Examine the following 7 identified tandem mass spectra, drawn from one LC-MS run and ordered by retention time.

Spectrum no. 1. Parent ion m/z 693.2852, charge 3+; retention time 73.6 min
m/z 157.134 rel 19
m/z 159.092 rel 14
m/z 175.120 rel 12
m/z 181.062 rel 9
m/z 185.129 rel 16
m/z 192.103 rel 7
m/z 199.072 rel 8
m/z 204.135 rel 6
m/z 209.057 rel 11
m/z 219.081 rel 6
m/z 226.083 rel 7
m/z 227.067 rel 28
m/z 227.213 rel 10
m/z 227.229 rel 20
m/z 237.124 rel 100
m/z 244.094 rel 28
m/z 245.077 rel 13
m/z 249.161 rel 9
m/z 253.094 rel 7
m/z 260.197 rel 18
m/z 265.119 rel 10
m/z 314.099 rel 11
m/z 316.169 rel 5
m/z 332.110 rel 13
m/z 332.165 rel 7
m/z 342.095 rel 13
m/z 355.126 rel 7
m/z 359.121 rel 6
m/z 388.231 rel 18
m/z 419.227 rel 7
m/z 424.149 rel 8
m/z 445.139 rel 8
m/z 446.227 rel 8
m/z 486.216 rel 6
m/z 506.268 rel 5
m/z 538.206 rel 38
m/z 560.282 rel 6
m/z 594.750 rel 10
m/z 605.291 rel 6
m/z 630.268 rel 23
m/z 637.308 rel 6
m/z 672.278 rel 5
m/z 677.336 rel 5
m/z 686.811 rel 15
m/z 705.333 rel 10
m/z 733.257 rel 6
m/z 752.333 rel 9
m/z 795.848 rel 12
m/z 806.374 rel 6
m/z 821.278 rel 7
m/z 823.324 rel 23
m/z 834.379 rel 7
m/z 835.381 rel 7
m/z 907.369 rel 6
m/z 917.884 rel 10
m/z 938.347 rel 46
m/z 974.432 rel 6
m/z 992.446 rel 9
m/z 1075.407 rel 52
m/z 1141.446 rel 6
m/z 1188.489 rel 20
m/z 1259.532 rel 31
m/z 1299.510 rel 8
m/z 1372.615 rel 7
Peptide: DQDESMIALHDC[+45.9877]NGDVNR (prob. 90%)
Taxon: Danio rerio
Fragment assignments:
- y(9), 1075.407
- y(8), 938.347
- y(9)^2, 538.206
- y(11), 1259.532
- b(2)-17, 227.067
- b(2), 244.094
- y(7), 823.324
- y(11)^2, 630.268
- y(10), 1188.489
- internal IA-28, 157.134
- y(3), 388.231
- internal IA, 185.129
- y(12)^2, 686.811
- internal DES, 332.110
- b(3)-17, 342.095
- internal DE, 245.077
- y(1), 175.120
- y(14)^2, 795.848
- internal DES-18, 314.099
- y(10)^2, 594.750
- y(16)^2, 917.884
- y(13)^2, 752.333
- y(12), 1372.615
- b(2)-18, 226.083
- internal SMI, 332.165
- internal HD, 253.094
- internal SM, 219.081
- b(3), 359.121
- y(5), 560.282
- internal MIA, 316.169

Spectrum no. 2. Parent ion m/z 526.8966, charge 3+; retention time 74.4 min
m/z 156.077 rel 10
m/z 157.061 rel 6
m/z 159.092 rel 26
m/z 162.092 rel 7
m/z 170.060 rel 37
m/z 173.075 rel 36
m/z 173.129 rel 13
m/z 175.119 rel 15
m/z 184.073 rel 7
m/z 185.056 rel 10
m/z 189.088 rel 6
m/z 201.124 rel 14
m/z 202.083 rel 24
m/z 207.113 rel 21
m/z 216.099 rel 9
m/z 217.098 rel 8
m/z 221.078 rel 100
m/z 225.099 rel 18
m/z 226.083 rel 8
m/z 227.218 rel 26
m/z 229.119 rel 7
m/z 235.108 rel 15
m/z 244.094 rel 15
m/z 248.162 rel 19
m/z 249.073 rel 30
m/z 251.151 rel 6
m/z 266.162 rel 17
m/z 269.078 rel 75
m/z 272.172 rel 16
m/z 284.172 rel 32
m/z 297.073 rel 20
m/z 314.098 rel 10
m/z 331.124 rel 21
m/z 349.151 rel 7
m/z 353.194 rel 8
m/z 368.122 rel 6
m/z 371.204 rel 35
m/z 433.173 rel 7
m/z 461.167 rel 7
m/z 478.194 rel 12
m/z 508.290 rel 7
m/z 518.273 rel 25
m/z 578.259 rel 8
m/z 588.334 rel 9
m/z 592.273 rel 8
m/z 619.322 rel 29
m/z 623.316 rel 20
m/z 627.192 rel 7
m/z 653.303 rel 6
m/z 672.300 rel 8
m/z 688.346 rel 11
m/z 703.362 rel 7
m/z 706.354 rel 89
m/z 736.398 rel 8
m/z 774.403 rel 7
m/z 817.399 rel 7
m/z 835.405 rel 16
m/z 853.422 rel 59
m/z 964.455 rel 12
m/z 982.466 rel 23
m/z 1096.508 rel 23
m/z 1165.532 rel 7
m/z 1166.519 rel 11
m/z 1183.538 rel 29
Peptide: VC[+45.9877]FSNEFSTFSHK (prob. 90%)
Taxon: Danio rerio
Fragment assignments:
- a(2), 221.078
- y(6), 706.354
- internal C[+45.9877]F-28, 269.078
- y(7), 853.422
- y(3), 371.204
- y(2), 284.172
- b(2), 249.073
- y(5), 619.322
- y(10), 1183.538
- y(4), 518.273
- internal SN, 202.083
- y(9), 1096.508
- y(8), 982.466
- internal FS-28, 207.113
- internal SNE, 331.124
- internal C[+45.9877]F, 297.073
- internal SH, 225.099
- y(2)-18, 266.162
- y(7)-18, 835.405
- internal FS, 235.108
- internal NE, 244.094
- internal FSNE, 478.194
- y(8)-18, 964.455
- y(6)-18, 688.346
- y(10)-17, 1166.519
- internal NE-28, 216.099
- y(10)^2, 592.273
- y(3)-18, 353.194
- internal FS-18, 217.098
- internal NE-18, 226.083
- y(10)-18, 1165.532
- internal FSN, 349.151
- internal SN-18, 184.073
- internal ST, 189.088

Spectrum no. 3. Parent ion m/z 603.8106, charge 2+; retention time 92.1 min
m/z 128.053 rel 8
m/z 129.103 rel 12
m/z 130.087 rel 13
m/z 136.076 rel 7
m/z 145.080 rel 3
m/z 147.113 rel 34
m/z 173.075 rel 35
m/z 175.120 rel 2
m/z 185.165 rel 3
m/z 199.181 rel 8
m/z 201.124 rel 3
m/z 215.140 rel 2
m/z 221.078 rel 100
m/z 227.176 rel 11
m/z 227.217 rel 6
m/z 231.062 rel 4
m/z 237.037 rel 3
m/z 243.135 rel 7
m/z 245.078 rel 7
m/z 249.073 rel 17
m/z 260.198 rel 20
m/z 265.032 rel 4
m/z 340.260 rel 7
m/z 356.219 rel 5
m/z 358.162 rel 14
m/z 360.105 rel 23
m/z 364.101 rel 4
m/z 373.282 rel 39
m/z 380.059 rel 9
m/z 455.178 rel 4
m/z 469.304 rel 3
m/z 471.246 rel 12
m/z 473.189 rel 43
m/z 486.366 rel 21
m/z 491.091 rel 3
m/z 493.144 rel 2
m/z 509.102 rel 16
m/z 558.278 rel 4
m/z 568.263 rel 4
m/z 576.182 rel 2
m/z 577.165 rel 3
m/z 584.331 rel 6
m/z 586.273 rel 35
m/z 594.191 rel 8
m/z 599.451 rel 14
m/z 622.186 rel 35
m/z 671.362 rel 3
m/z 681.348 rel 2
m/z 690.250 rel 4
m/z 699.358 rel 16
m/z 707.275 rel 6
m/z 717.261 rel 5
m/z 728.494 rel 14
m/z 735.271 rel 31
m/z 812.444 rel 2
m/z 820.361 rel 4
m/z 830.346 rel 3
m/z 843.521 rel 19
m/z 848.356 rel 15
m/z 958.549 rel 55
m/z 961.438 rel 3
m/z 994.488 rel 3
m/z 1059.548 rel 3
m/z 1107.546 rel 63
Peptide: VC[+45.9877]DDELILIK (prob. 90%)
Taxon: Danio rerio
Fragment assignments:
- a(2), 221.078
- y(9), 1107.546
- y(8), 958.549
- internal DDEL, 473.189
- y(3), 373.282
- y(1), 147.113
- internal DDE, 360.105
- y(4), 486.366
- y(2), 260.198
- y(7), 843.521
- b(2), 249.073
- internal C[+45.9877]DDE, 509.102
- internal DEL, 358.162
- y(6), 728.494
- y(5), 599.451
- y(1)-17, 130.087
- internal DELI, 471.246
- y(1)-18, 129.103
- internal LI, 227.176
- internal C[+45.9877]DD, 380.059
- internal LI-28, 199.181
- internal DE, 245.078
- internal LIL, 340.260
- internal EL, 243.135
- internal ELI, 356.219
- b(2)-18, 231.062
- b(3), 364.101
- internal C[+45.9877]D, 265.032
- internal C[+45.9877]D-28, 237.037
- internal ELIL, 469.304
- internal EL-28, 215.140

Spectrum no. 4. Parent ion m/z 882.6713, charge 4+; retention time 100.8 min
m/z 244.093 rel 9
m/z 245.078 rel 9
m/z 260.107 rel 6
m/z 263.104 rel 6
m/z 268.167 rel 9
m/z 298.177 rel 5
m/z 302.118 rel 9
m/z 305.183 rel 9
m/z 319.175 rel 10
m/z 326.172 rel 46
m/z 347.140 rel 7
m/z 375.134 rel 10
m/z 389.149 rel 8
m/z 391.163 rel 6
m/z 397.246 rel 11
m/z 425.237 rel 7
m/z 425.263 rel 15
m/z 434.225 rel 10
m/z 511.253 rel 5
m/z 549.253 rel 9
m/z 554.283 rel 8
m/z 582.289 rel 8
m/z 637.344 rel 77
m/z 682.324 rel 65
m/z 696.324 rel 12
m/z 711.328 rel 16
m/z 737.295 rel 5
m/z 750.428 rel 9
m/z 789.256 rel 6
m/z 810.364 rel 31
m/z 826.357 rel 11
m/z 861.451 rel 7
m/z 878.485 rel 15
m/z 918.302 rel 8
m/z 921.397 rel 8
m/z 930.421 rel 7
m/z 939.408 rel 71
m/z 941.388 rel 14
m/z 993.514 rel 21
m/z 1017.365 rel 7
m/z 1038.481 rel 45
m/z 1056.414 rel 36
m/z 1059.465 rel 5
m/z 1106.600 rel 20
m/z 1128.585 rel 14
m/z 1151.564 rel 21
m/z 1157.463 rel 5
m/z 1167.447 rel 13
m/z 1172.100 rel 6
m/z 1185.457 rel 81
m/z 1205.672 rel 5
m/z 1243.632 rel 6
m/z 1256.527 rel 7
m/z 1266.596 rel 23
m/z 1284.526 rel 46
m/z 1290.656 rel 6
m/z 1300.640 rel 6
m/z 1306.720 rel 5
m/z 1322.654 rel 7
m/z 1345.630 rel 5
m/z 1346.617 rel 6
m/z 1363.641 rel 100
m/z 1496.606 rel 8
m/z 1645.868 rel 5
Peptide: SQMQDFFPGM[Oxidation]SPATGFHGGPQTVLDQIPDLHR (prob. 90%)
Calculated monoisotopic mass: 3526.6398 Da
Explained intensity: 28%
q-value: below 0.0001
Taxon: Danio rerio
Order taken from the database: S1-M3, Q4-F6, P8-M10, P12-H17, G18-Q21, P28-D29, L30-R32
Fragment assignments:
- y(5), 637.344
- internal IPD, 326.172
- y(8), 993.514
- y(9), 1106.600
- y(3), 425.263
- y(7), 878.485
- y(21)^2, 1128.585
- internal MQD, 375.134
- y(5)^2, 319.175
- y(6), 750.428
- internal PGM[Oxidation], 302.118
- internal PGM[Oxidation]S, 389.149
- y(25)^2, 1322.654
- b(3), 347.140
- y(22)^2, 1172.100
- internal QDF, 391.163
- y(25)-64^2, 1290.656
- y(10), 1205.672
- y(15), 1645.868
- b(6), 737.295
- y(11), 1306.720
Further peaks fit a co-eluting peptide: APVAGGEEDDDEVPDLVENFDEASK, charge 3, m/z 883.06; its peaks: b(3) 268.167, y(3) 305.183, y(4) 434.225, y(5) 549.253, b(7) 582.289, y(6) 696.324, y(7) 810.364, b(9) 826.357, y(8) 939.408, b(10) 941.388, y(9) 1038.481, b(11) 1056.414, y(10) 1151.564, b(12) 1185.457, y(11) 1266.596, b(13) 1284.526, y(12) 1363.641, b(15) 1496.606

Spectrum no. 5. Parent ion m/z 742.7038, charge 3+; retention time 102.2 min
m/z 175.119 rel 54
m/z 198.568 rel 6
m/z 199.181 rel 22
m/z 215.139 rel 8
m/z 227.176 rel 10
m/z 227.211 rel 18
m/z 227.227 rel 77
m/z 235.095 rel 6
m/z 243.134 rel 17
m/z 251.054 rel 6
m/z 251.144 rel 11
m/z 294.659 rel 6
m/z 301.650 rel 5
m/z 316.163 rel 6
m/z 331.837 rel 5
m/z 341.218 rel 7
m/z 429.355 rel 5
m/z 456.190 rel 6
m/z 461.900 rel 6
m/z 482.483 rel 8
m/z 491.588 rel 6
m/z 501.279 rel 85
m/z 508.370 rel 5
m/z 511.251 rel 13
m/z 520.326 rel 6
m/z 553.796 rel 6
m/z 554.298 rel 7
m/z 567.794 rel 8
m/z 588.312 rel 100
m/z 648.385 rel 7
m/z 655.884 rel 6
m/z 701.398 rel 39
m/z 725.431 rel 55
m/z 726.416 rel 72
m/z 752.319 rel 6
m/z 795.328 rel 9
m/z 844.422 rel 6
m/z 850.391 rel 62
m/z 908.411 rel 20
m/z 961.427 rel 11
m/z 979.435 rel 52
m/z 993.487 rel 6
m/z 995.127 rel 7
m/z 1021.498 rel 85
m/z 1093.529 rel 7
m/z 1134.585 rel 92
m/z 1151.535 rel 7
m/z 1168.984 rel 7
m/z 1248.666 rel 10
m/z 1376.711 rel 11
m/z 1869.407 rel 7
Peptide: IIGVHQEDELLEC[+45.9877]LSPAASR (prob. 90%)
Taxon: Danio rerio
Fragment assignments:
- y(6), 588.312
- b(10), 1134.585
- y(5), 501.279
- b(9), 1021.498
- y(8), 850.391
- y(1), 175.119
- y(9), 979.435
- y(7), 701.398
- a(2), 199.181
- internal EL, 243.134
- b(9)^2, 511.251
- y(5)^2, 251.144
- b(12), 1376.711
- y(9)-18, 961.427
- b(2), 227.176
- internal EL-28, 215.139
- b(10)^2, 567.794
- b(6), 648.385
- y(3)-17, 316.163
- y(6)^2, 294.659
- b(5), 520.326

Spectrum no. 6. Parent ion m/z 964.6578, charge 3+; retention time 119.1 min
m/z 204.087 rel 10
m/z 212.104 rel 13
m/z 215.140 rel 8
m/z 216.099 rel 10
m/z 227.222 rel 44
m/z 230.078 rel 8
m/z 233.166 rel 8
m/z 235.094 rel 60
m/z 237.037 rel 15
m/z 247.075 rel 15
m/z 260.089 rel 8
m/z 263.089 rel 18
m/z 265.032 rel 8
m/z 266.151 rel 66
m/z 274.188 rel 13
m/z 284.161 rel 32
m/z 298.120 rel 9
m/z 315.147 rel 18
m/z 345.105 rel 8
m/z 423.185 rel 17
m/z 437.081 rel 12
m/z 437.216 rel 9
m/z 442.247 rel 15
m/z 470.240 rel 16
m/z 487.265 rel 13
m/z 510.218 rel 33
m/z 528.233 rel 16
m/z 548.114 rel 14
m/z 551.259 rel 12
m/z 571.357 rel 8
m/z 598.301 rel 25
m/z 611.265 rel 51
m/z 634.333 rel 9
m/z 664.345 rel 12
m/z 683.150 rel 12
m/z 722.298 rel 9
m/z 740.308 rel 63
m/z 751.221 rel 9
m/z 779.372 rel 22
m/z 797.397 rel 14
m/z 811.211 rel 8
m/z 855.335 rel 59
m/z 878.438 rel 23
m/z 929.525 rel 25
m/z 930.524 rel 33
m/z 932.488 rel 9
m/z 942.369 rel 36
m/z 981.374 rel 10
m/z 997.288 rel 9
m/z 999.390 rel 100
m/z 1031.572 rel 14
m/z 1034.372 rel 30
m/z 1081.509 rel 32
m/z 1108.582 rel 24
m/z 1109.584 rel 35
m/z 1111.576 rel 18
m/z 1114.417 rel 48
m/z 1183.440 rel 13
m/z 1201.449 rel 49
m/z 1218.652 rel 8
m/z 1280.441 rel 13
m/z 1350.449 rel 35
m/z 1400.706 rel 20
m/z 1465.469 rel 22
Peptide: C[+45.9877]IPSVWQC[+45.9877]DGDMDC[+45.9877]SDGSDETSC[+45.9877]VR (prob. 90%)
Taxon: Danio rerio
Fragment assignments:
- y(9), 999.390
- internal PSV-18, 266.151
- y(6), 740.308
- a(2), 235.094
- y(7), 855.335
- y(5), 611.265
- y(11), 1201.449
- y(10), 1114.417
- y(8), 942.369
- y(12), 1350.449
- y(4), 510.218
- internal PSV, 284.161
- internal PSVWQ, 598.301
- y(13), 1465.469
- internal WQ, 315.147
- b(2), 263.089
- y(3), 423.185
- b(5)-18, 528.233
- internal PSVW, 470.240
- internal C[+45.9877]S, 237.037
- y(11)-18, 1183.440
- y(2), 274.188
- internal C[+45.9877]DGD, 437.081
- y(9)-18, 981.374
- y(6)-18, 722.298
- internal C[+45.9877]D, 265.032
- internal SDG, 260.089
Further peaks fit a co-eluting peptide: MDATANDVPSPYEVSGFPTIYFSPAGR, charge 3, m/z 963.79; its peaks: b(2) 247.075, y(5) 487.265, y(6) 634.333, y(7) 797.397, y(10) 1108.582

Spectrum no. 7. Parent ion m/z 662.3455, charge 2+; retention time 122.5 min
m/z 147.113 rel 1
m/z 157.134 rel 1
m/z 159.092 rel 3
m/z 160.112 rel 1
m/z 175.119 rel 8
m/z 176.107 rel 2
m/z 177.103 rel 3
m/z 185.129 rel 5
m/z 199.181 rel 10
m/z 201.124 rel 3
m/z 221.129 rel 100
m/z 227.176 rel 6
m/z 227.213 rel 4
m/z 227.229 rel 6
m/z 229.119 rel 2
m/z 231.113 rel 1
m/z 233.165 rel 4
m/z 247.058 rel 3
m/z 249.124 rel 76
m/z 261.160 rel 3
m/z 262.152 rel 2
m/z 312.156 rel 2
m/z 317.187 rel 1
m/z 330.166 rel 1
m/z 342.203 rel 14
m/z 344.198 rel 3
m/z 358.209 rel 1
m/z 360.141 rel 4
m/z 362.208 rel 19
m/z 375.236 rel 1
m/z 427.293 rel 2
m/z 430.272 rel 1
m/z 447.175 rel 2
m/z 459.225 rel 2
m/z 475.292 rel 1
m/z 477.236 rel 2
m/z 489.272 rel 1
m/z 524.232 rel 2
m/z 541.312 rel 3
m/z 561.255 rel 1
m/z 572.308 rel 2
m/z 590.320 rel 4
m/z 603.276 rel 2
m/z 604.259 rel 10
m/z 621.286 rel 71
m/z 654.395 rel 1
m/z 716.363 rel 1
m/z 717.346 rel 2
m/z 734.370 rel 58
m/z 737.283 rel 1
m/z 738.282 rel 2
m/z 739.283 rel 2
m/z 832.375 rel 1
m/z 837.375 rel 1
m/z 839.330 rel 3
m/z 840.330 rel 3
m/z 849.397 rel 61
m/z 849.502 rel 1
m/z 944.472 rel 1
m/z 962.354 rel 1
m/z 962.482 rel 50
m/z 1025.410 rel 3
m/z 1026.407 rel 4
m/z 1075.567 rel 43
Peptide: TFLLDIPC[+45.9877]LSR (prob. 90%)
Fragment assignments:
- a(2), 221.129
- b(2), 249.124
- y(5), 621.286
- y(7), 849.397
- y(6), 734.370
- y(8), 962.482
- y(9), 1075.567
- b(3), 362.208
- internal LLD, 342.203
- y(5)-17, 604.259
- internal LL-28, 199.181
- y(1), 175.119
- internal LL, 227.176
- internal FL-28, 233.165
- internal IPC[+45.9877], 360.141
- b(5), 590.320
- internal LS, 201.124
- internal PC[+45.9877], 247.058
- b(3)-18, 344.198
- internal FL, 261.160
- y(4), 524.232
- b(5)-18, 572.308
- y(2), 262.152
- internal LD, 229.119
- y(5)-18, 603.276
- y(6)-17, 717.346
- internal PC[+45.9877]LS, 447.175
- y(3)-17, 358.209
- y(8)-18, 944.472
- b(4), 475.292
- y(6)-18, 716.363
- b(2)-18, 231.113
- y(7)-17, 832.375
- internal FLLD, 489.272
- y(3), 375.236

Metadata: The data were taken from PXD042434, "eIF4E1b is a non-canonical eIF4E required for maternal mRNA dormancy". The sample was sourced from Danio rerio. Digestion protease: trypsin. How were the ions fragmented? By HCD.